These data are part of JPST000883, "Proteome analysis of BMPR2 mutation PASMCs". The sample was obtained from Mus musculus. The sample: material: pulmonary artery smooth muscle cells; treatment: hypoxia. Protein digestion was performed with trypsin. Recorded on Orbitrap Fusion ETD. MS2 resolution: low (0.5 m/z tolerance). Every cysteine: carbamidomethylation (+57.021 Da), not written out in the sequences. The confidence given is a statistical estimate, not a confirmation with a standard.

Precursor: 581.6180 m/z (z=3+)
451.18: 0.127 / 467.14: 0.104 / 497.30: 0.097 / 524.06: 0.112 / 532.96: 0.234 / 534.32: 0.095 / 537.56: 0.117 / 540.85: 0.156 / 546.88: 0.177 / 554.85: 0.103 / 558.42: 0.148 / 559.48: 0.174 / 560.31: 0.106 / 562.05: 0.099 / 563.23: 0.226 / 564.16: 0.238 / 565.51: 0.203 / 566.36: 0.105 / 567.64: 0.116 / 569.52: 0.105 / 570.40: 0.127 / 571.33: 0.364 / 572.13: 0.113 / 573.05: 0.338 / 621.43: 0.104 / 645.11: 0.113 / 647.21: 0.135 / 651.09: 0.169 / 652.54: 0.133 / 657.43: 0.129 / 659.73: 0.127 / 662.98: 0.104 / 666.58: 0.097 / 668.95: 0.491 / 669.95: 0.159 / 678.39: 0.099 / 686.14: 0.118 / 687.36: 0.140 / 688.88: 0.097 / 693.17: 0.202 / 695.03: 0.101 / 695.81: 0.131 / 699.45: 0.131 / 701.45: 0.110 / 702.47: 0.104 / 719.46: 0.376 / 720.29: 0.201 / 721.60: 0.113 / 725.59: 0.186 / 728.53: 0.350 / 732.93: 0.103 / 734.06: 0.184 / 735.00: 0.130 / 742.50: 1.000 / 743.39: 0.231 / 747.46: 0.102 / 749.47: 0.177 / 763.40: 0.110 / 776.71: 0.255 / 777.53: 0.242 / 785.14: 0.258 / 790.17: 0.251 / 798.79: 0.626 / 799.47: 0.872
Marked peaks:
546.88 → b9^2
668.95 → b11^2 +ED
742.50 → b12^2 +F
798.79 → b13^2 or y13^2
Hits:
#1 FADEFNRLVEDFLQ 90%
Mods: none; Formula: C80H115N19O25; Intensity explained: 18%; Backbone bonds with an ion: 3 of 13; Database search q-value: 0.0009; From protein: Serine hydrolase BPHL (Bphl, Q8R164); Organism: Mus musculus; Order not shown by the fragments: F1-V9, E10-D11, L13-Q14